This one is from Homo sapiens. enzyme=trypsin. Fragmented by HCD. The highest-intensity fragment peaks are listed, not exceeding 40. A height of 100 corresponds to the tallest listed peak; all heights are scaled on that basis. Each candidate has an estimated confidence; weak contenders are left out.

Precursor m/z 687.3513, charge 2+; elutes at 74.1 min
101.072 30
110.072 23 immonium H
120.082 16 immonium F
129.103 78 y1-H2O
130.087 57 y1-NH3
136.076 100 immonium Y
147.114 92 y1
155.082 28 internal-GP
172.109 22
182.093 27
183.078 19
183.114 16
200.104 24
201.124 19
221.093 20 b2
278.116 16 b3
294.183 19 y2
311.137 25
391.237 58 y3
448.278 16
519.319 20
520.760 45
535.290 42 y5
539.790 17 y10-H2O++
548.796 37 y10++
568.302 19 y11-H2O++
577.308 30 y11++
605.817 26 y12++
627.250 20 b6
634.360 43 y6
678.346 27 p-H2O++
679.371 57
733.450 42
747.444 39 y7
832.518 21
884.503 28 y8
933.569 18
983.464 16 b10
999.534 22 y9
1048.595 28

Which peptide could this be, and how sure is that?
YGGPN[Deamidated]HIVGSPFK [99%]

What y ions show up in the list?
y1, y2, y3, y5, y6, y7, y8, y9, y10, y11 and y12.